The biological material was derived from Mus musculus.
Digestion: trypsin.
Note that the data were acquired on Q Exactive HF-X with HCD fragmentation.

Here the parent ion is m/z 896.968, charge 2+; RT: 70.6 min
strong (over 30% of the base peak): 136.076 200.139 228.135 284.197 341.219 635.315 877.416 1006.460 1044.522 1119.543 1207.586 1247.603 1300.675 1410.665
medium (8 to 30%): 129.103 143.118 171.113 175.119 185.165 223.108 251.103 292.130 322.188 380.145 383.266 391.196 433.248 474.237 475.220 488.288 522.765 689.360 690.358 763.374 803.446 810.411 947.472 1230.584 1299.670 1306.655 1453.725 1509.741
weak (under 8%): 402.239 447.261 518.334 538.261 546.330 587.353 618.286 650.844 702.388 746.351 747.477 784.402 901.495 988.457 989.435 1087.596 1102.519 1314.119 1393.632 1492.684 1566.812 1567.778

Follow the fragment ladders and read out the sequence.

Charge 2+ and m/z 896.968 put the neutral mass of the precursor at 1791.921 Da.

y-ion series, C-terminus onward, starting at 19.018 (water plus a proton):
y1 175.119: +156.101 = R
y2 322.188: +147.069 = F
y4 538.261: +216.073 = possibly D + T, or E + S
y5 635.315: +97.054 = P
y6 763.374: +128.059 = Q
y7 877.416: +114.042 = N
y8 1006.460: +129.044 = E
y9 1119.543: +113.083 = L/I
y10 1247.603: +128.060 = Q
y11 1410.665: +163.062 = Y
y12 1509.741: +99.076 = V
Delta mass, final y ion to intact peptide (MH+): 283.19 = a gap of unknown composition

b ions read from the N-terminal end; the starting point is a proton (1.007):
b2 171.113: +170.106 = possibly A + V, or G + L/I
b3 284.197: +113.084 = L/I
b4 383.266: +99.069 = V
b5 546.330: +163.064 = Y

Result: [170.106 Da]LVYQLENQP[216.073 Da]FR, incomplete where a mass is shown. I and L are not distinguished.

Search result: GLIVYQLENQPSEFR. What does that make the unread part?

The gap of 170.106 is GL, calculated 170.106.
The gap of 216.073 is SE, calculated 216.075.
Whole peptide: calculated 1791.916 Da, measured 1791.921.

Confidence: 0.99
Peak labels:
  175.119 y1
  322.188 y2
  538.261 y4
  635.315 y5
  763.374 y6
  877.416 y7
  1006.460 y8
  1119.543 y9
  1247.603 y10
  1410.665 y11
  1509.741 y12
  171.113 b2
  284.197 b3
  383.266 b4
  546.330 b5
  618.286 y5-NH3
  746.351 y6-NH3
  988.457 y8-H2O
  989.435 y8-NH3
  1102.519 y9-NH3
  1230.584 y10-NH3
  1393.632 y11-NH3
  1453.725 b13-H2O
  143.118 a2
  518.334 a5
  292.130 internal-YQ
  391.196 internal-VYQ
  136.076 imm(Y)